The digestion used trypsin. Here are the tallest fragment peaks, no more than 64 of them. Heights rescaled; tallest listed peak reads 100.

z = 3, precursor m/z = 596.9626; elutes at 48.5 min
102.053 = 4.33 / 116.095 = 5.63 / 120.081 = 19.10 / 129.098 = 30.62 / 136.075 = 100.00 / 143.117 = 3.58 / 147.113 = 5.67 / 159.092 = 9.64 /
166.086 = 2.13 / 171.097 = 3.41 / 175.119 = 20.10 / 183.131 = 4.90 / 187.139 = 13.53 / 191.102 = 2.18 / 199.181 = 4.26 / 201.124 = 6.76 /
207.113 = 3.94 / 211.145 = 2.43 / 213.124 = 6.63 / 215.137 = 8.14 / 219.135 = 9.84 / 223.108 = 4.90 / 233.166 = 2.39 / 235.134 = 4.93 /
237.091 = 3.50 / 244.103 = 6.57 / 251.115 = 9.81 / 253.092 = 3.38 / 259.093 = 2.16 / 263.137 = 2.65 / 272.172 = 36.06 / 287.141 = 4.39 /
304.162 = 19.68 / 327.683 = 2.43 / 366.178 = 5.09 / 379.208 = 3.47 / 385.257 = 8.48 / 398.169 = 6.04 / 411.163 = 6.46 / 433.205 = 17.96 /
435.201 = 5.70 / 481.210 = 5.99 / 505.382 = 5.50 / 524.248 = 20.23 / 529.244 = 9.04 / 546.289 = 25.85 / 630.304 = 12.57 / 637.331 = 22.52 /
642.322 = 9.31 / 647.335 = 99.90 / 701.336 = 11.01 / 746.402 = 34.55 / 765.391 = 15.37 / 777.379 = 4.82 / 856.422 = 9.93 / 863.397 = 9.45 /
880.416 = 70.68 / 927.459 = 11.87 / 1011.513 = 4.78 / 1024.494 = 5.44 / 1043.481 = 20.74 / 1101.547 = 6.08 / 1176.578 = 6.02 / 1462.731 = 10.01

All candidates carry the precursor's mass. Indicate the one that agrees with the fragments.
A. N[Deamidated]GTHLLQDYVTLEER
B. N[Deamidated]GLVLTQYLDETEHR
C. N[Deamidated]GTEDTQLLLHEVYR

Answer: A
Matched fragment ions of the b and y series: 13 for A, 1 for B and 1 for C.

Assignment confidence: 95%
Explained peaks: imm. Y = 136.075; y5 = 647.335; b8 = 880.416; y6 = 746.402; y4 = 546.289; b6 = 637.331; b9 = 1043.481; b5 = 524.248; y1 = 175.119; y2 = 304.162; y3 = 433.205; b7 = 765.391; y5-NH3 = 630.304; b8-NH3 = 863.397; internal TL = 215.137; internal VT = 201.124; b4 = 411.163; y8 = 1024.494; internal YV = 263.137; internal EE = 259.093